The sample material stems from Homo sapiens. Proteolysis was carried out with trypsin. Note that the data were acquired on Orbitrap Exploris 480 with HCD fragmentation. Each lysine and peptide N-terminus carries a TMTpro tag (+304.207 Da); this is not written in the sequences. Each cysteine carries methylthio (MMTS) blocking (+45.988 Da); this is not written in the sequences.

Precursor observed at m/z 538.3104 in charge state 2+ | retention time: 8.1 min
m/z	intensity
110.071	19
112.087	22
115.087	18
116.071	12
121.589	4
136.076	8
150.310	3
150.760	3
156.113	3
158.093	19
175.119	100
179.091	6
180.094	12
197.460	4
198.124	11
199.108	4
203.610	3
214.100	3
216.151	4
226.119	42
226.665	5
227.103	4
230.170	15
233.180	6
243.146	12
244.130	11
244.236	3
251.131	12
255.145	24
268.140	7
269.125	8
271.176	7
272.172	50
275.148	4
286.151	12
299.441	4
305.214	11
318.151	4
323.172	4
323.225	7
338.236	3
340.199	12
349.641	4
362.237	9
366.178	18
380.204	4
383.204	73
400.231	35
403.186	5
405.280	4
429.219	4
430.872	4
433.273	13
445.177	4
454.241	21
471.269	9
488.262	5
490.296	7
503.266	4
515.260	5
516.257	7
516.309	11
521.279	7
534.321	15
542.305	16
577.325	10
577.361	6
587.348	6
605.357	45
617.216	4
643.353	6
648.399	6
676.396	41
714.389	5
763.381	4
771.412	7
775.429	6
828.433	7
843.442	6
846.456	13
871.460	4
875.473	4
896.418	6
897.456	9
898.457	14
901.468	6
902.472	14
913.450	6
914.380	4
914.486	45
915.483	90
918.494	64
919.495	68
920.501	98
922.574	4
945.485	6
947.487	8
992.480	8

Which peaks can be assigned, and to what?
175.119 (y1), 400.231 (y3), 471.269 (y4), 542.305 (y5), 643.353 (y6), 714.389 (y7), 362.237 (b1), 433.273 (b2), 534.321 (b3), 605.357 (b4), 676.396 (b5), 158.093 (y1-NH3), 286.151 (y2-NH3), 383.204 (y3-NH3), 454.241 (y4-NH3), 516.309 (b3-H2O), 587.348 (b4-H2O), 405.280 (a2), 577.361 (a4), 648.399 (a5), 226.119 (int(ATA-H2O)), 244.130 (int(ATA)), 112.087 (immonium R-NH3), 305.214 (whole tag)

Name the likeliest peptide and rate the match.
GATAAPQR
Est. probability: 0.99
Alternatives: -

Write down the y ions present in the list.
y1, y3, y4, y5, y6 and y7.